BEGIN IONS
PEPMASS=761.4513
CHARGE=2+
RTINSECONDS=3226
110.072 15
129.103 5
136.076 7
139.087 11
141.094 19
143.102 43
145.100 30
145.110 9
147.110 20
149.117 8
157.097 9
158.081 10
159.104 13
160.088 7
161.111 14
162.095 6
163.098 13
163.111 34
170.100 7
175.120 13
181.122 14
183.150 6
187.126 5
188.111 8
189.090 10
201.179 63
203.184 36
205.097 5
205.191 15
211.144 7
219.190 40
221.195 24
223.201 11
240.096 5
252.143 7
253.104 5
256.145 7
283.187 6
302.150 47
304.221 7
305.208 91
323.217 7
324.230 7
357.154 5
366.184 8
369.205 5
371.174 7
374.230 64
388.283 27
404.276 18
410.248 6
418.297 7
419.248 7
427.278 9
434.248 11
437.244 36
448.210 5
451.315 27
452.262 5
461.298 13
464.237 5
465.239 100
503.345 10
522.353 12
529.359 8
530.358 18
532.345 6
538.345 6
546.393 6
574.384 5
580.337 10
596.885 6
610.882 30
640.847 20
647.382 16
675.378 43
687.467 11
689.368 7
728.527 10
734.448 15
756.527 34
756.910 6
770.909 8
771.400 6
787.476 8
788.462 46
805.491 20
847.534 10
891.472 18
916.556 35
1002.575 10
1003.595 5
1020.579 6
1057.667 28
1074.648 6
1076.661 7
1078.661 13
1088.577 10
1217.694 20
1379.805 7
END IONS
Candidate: (+304.21)-C(+57.02)PLLK(+304.21)PW (probable)
Modified residues: an iTRAQ 8-plex tag on the N-terminus, carbamidomethylation on C1 and an iTRAQ 8-plex tag on K5 | Molecular formula: C58[13C]14H116N16[15N]2O15S | Mass error: -7.8 ppm | Matched intensity: 26% | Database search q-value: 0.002 | Specificity: one end was not made by the enzyme
Interpreted peaks:
mz,ion
205.097,y1
302.150,y2
734.448,y3
847.534,y4
1057.667,y6
465.239,b1
675.378,b3
788.462,b4
610.882,b5^2
437.244,a1
647.382,a3
324.230,int PLL
756.527,int PLLK(+304.21)

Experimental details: Organism: Sus scrofa domesticus. Recorded for this sample: run type: fraction series; strain: Duroc x Landrace x Large White crossbred; material: longissimus dorsi skeletal muscle; multiplexed diets: control (1.31% lysine), lysine deficiency (0.83% lysine), lysine rescue, pooled reference; fraction: 8. Cleavage enzyme: trypsin. Recorded with HCD fragmentation (instrument: Orbitrap Fusion).